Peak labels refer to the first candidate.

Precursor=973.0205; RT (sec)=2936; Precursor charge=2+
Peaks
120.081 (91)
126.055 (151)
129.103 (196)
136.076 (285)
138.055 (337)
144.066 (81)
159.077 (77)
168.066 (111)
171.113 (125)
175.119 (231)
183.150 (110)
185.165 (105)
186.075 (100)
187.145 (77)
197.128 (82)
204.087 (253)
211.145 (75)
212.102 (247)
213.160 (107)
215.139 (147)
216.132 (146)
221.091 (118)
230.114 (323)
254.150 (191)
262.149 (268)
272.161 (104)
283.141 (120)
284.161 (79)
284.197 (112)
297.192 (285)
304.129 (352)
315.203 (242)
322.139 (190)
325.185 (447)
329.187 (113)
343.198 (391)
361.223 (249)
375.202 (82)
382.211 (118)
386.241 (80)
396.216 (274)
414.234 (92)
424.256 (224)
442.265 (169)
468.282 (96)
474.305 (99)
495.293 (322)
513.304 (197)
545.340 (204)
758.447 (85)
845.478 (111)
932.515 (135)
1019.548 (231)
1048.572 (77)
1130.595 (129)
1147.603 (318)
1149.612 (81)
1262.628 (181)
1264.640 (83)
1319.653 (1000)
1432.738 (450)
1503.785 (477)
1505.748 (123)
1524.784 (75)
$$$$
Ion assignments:
175.119 y1 +R
262.149 y2 +S
361.223 y3 +V
474.305 y4 +I
545.340 y5 +A
758.447 y7 +NV
845.478 y8 +S
932.515 y9 +S
1019.548 y10 +S
1147.603 y11 +Q
1262.628 y12 +D
1319.653 y13 +G
1432.738 y14 +I
1503.785 y15 +A
230.114 b3 +AGT
343.198 b4 +L
442.265 b5 +V
513.304 b6 +A
1130.595 y11-NH3
212.102 b3-H2O
325.185 b4-H2O
424.256 b5-H2O
495.293 b6-H2O
315.203 a4
159.077 int(GT)
171.113 int(VA)
185.165 int(LV-CO)
187.145 int(TL-CO)
197.128 int(TL-H2O)
213.160 int(LV)
215.139 int(TL)
254.150 int(GTL-H2O)
272.161 int(GTL)
284.197 int(LVA)
Hits: {"AGTLVAIGDQSSSNVAIVSR": 0.99}
PTMs: none
Molecular formula: C81H141N25O30
Calculated mass: 1944.0276 Da
Precursor error: -0.6 ppm
Explained intensity: 64%
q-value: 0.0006
Neutral mass: 1944.026 Da
Residues the ladder does not order: A1-T3, N14-V15

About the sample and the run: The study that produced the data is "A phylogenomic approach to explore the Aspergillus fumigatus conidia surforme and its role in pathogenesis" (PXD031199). Conditions of this sample: material: conidial surface peptides (trypsin shaving); medium: potato dextrose agar. Protease: trypsin. Which instrument? Q Exactive HF.